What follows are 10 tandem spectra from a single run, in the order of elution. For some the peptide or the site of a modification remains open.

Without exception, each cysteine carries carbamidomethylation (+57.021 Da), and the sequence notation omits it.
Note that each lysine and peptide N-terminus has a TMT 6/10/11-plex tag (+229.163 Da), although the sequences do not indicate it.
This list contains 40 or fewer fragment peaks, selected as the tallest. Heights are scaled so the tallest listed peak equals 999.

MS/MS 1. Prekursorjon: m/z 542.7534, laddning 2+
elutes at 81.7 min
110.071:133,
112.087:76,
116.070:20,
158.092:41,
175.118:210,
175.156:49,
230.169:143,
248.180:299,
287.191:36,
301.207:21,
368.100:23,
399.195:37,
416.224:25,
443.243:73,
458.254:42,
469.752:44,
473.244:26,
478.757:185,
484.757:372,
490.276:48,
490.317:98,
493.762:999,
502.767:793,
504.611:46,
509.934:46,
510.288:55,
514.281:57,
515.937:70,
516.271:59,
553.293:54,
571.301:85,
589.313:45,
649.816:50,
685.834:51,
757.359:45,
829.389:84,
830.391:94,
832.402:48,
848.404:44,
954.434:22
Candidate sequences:
#1 GSS(ph)AGPGSR 50%
#2 GS(ph)SAGPGSR 50%
Fragment annotation, assuming the first: 112.09 -> imm. R-NH3, 158.09 -> y1-NH3+, 175.12 -> y1+, 230.17 -> tag ion, 287.19 -> b1+, 399.20 -> y4-NH3+, 416.22 -> y4+, 443.24 -> b3-H3PO4+, 473.24 -> y5+, 493.76 -> precursor-H3PO4++, 514.28 -> b4-H3PO4+, 571.30 -> b5-H3PO4+

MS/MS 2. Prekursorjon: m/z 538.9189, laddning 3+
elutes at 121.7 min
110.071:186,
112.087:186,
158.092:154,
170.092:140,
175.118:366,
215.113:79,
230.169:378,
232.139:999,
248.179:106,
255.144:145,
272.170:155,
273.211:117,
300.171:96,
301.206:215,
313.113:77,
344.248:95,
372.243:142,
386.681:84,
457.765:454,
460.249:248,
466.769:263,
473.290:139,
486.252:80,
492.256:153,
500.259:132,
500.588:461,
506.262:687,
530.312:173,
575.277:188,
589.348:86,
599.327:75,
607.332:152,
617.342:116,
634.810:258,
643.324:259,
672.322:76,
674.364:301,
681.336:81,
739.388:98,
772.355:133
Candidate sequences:
#1 AATGSGAGS(ph)ADSTPR 90%
Bonds covered: 10 of 14
Fragment annotation: 112.09 -> imm. R-NH3, 158.09 -> y1-NH3+, 175.12 -> y1+, 230.17 -> tag ion, 255.14 -> y2-NH3+, 272.17 -> y2+, 273.21 -> a1+, 301.21 -> b1+, 344.25 -> a2+, 372.24 -> b2+, 386.68 -> y8-H3PO4++, 460.25 -> y4+, 473.29 -> b3+, 530.31 -> b4+, 575.28 -> y5+, 589.35 -> a5+, 599.33 -> b5-H2O+, 617.34 -> b5+, 674.36 -> b6+, 772.36 -> y8-H3PO4+

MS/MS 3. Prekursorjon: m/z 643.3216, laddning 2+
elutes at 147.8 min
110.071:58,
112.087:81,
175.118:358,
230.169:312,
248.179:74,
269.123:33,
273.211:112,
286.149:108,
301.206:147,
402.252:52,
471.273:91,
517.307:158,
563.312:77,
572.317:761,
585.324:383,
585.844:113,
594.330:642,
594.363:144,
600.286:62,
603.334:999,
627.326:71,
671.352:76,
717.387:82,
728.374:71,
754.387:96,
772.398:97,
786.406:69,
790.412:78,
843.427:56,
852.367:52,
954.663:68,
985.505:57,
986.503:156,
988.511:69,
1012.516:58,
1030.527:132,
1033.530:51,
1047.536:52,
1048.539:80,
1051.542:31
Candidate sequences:
#1 ATS(ph)AETIQR 99%
Bonds covered: 5 of 8
Fragment annotation: 112.09 -> imm. R-NH3, 175.12 -> y1+, 230.17 -> tag ion, 273.21 -> a1+, 286.15 -> y2-NH3+, 301.21 -> b1+, 402.25 -> b2+, 471.27 -> b3-H3PO4+, 517.31 -> y4+, 594.33 -> precursor-H3PO4++, 671.35 -> b5-H3PO4+, 717.39 -> y6+, 772.40 -> b6-H3PO4+, 786.41 -> y7-H3PO4+, 852.37 -> b6-H2O+

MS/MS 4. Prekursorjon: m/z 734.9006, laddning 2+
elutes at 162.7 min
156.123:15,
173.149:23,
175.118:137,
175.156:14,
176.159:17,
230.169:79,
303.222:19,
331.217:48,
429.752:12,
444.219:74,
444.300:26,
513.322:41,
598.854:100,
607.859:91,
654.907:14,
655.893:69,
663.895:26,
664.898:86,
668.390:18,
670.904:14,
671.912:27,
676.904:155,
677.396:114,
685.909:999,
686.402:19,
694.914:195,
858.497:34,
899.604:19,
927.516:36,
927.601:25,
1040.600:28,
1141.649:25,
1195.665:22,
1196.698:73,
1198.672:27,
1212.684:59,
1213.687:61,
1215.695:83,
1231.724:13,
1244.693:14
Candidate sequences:
#1 TLS(ph)GKPGDR 99%
Bonds covered: 5 of 8
Fragment annotation: 175.12 -> y1+, 230.17 -> tag ion, 303.22 -> a1+, 331.22 -> b1+, 429.75 -> y6++, 444.22 -> y4+, 444.30 -> b2+, 513.32 -> b3-H3PO4+, 598.85 -> b8-H3PO4++, 685.91 -> precursor-H3PO4++, 858.50 -> y6+, 927.52 -> y7-H3PO4+, 927.60 -> b5-H3PO4+, 1040.60 -> y8-H3PO4+, 1196.70 -> b8-H3PO4+

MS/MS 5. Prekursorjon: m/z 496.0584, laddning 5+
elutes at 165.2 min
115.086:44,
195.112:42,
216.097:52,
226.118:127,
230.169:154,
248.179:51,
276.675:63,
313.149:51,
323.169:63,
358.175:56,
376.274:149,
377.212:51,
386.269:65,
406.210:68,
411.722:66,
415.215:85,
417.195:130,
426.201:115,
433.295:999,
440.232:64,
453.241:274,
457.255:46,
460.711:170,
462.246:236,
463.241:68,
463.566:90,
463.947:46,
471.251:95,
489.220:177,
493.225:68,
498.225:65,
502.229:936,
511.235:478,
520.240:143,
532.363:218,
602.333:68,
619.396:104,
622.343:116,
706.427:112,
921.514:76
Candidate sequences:
#1 RPS(ph)GSGSTPPPPQSQSSVGK 85%
#2 RPSGS(ph)GSTPPPPQSQSSVGK 15%
Bonds covered: 10 of 19
Fragment annotation, assuming the first: 195.11 -> PP internal, 216.10 -> QS internal, 226.12 -> PQ internal, 230.17 -> tag ion, 276.68 -> b3-H3PO4++, 313.15 -> PQS internal, 323.17 -> PPQ internal, 376.27 -> y1+, 377.21 -> b6-H3PO4++, 386.27 -> b1+, 417.20 -> b6-H2O++, 426.20 -> b6++, 433.30 -> y2+, 460.71 -> b7-H2O++, 471.25 -> b8-H3PO4++, 511.24 -> b8-H2O++, 520.24 -> b8++, 532.36 -> y3+, 619.40 -> y4+, 622.34 -> y10++, 706.43 -> y5+, 921.51 -> y7+

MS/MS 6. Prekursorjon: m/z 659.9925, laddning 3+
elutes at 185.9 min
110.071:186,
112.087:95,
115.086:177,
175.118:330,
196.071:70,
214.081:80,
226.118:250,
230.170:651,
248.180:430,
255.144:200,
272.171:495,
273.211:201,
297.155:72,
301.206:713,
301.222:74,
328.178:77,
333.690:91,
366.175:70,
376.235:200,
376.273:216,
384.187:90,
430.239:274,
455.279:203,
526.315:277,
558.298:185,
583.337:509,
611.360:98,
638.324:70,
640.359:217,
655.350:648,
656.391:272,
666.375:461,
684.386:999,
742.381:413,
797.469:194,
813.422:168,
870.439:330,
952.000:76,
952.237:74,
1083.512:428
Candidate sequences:
#1 APGAGTIGSS(ph)GASPQASPR 55%
#2 APGAGTIGS(ph)SGASPQASPR 45%
Fragment annotation, assuming the first: 112.09 -> imm. R-NH3, 175.12 -> y1+, 226.12 -> PQ internal, 230.17 -> tag ion, 255.14 -> y2-NH3+, 272.17 -> y2+, 273.21 -> a1+, 297.16 -> PQA internal, 301.21 -> b1+, 328.18 -> y6++, 384.19 -> ASPQ internal, 430.24 -> y4+, 455.28 -> b3+, 526.32 -> b4+, 558.30 -> y5+, 583.34 -> b5+, 638.32 -> y6-NH3+, 655.35 -> y6+, 656.39 -> a6+, 666.38 -> b6-H2O+, 684.39 -> b6+, 742.38 -> y7+, 797.47 -> b7+, 813.42 -> y8+, 870.44 -> y9+, 1083.51 -> y12-H3PO4+

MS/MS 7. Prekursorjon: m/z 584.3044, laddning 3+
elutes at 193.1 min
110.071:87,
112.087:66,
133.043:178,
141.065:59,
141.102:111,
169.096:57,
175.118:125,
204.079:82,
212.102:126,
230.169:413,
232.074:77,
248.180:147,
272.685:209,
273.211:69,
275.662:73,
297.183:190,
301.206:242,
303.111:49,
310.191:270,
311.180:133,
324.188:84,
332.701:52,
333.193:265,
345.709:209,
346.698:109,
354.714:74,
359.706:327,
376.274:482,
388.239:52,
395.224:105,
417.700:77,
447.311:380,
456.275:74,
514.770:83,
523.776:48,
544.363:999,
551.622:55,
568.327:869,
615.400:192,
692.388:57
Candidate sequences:
#1 APTS(ph)PAAACAPAK 80%
#2 APT(ph)SPAAACAPAK 20%
Fragment annotation, assuming the first: 133.04 -> imm. C(cam), 141.10 -> PA-CO internal, 169.10 -> PA internal, 204.08 -> AC-CO internal, 230.17 -> tag ion, 232.07 -> AC internal, 272.69 -> y3++, 273.21 -> a1+, 301.21 -> b1+, 303.11 -> AAC internal, 376.27 -> y1+, 447.31 -> y2+, 544.36 -> y3+, 568.33 -> b4-H3PO4+, 615.40 -> y4+

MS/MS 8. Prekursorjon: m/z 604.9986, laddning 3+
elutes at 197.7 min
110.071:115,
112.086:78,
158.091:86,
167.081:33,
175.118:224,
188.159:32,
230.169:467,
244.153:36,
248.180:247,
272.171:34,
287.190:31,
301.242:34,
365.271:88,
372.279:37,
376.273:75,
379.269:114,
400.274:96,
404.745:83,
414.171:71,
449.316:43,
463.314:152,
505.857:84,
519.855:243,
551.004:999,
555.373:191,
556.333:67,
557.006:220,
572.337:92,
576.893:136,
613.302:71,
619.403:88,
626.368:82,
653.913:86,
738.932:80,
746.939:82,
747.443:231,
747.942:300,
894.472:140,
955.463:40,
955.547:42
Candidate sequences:
#1 GIKPALAQS(ph)M(ox)SR 80%
#2 GIKPALAQSM(ox)S(ph)R 15%
Fragment annotation, assuming the first: 112.09 -> imm. R-NH3, 158.09 -> y1-NH3+, 175.12 -> y1+, 230.17 -> tag ion, 287.19 -> b1+, 372.28 -> a2+, 379.27 -> b3++, 400.27 -> b2+, 463.31 -> b5++, 519.86 -> b6++, 555.37 -> b7++, 572.34 -> precursor-H3PO4+++, 619.40 -> b8++, 653.91 -> b9-H3PO4++

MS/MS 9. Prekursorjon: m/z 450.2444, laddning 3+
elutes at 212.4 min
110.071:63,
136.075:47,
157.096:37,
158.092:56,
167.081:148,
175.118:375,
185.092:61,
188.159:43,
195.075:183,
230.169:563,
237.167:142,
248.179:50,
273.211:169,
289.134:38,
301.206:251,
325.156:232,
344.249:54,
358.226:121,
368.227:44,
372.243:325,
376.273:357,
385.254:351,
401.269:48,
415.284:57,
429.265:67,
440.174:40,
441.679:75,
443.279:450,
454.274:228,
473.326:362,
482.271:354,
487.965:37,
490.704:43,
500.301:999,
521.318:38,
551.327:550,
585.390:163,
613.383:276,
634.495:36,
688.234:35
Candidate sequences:
#1 AAAGLSPS(ph)PIR 99%
Bonds covered: 8 of 10
Fragment annotation: 157.10 -> SP-CO internal, 158.09 -> y1-NH3+, 167.08 -> SP-H2O internal, 175.12 -> y1+, 185.09 -> SP internal, 230.17 -> tag ion, 273.21 -> a1+, 301.21 -> b1+, 325.16 -> y5++, 344.25 -> a2+, 368.23 -> y3-NH3+, 372.24 -> b2+, 385.25 -> y3+, 415.28 -> a3+, 443.28 -> b3+, 454.27 -> y4-H3PO4+, 500.30 -> b4+, 551.33 -> y5-H3PO4+, 585.39 -> a5+, 613.38 -> b5+

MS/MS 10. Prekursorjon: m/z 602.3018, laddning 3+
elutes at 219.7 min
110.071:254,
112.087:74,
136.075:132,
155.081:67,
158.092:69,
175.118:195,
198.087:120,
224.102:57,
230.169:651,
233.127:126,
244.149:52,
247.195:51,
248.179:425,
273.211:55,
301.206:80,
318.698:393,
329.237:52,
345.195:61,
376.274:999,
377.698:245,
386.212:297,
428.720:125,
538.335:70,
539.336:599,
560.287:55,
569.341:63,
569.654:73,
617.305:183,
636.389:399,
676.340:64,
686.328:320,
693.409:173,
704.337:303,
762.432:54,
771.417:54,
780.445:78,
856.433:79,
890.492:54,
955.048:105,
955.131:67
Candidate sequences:
#1 DTNGS(ph)LGASGPYK 70%
#2 DTNGSLGAS(ph)GPYK 25%
Fragment annotation, assuming the first: 136.08 -> imm. Y, 155.08 -> GP internal, 230.17 -> tag ion, 318.70 -> y3++, 345.20 -> b1+, 376.27 -> y1+, 539.34 -> y2+, 560.29 -> b3+, 617.31 -> b4+, 636.39 -> y3+, 686.33 -> b5-H3PO4+, 693.41 -> y4+, 762.43 -> y5-H2O+, 780.45 -> y5+, 856.43 -> b7-H3PO4+, 890.49 -> y7-H2O+

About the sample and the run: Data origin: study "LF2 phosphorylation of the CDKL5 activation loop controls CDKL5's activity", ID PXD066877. In terms of species, the sample is from Chlamydomonas reinhardtii. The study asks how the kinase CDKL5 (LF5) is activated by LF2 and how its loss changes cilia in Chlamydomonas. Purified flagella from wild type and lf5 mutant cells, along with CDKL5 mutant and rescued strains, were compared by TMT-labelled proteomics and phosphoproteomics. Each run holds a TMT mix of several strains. The sample: method: TMT 6-plex, Q Exactive Plus. Digestion protease: trypsin. Ion dissociation was performed by HCD.